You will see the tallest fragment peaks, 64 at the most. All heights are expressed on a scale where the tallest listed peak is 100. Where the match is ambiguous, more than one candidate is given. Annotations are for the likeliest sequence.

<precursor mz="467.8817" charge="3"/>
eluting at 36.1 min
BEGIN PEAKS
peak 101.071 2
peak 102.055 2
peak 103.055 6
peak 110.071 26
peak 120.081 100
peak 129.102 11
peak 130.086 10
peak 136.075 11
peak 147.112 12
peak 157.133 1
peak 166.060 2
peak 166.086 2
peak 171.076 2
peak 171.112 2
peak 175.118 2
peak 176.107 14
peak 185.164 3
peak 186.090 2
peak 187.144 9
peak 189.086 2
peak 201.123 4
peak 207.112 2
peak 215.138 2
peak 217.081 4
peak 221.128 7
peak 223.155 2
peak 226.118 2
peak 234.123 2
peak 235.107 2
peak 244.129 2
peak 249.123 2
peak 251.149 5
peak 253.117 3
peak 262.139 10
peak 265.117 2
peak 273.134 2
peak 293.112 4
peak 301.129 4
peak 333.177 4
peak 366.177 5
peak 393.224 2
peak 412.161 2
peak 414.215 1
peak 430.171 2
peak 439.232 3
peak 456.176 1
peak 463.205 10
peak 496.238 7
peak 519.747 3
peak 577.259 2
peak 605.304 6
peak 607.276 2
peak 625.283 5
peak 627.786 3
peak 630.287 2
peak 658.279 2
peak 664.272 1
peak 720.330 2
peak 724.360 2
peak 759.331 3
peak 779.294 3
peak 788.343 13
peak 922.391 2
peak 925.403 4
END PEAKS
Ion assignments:
* 147.112 = y1
* 262.139 = y2
* 333.177 = y3
* 496.238 = y4
* 625.283 = y5
* 788.343 = y6
* 925.403 = y7
* 463.205 = y7++
* 519.747 = y8++
* 577.259 = y9++
* 627.786 = y10++
* 249.123 = b2
* 129.102 = y1-H2O
* 130.086 = y1-NH3
* 244.129 = y2-H2O
* 607.276 = y5-H2O
* 221.128 = a2
* 189.086 = internal-TD-CO
* 207.112 = internal-YA-CO
* 217.081 = internal-TD
* 223.155 = internal-LH-CO
* 235.107 = internal-YA
* 251.149 = internal-LH
* 265.117 = internal-YE-CO
* 273.134 = internal-HY-CO
* 293.112 = internal-YE
* 301.129 = internal-HY
* 366.177 = internal-DLH
* 412.161 = internal-HYE-H2O
* 414.215 = internal-LHY
* 430.171 = internal-HYE
* 456.176 = internal-YEY
* 102.055 = immonium E
* 110.071 = immonium H
* 120.081 = immonium F
* 136.075 = immonium Y
Peptide candidates:
1) FTDLHYEYADK - secure, 99%
Mass error: -1.1 ppm; Intensity explained: 77%; Backbone bonds with an ion: 10 of 10; Measured neutral mass: 1400.623 Da; Order taken from the database: none

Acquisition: The sample was digested using trypsin. The experiment used Q Exactive as its mass spectrometer.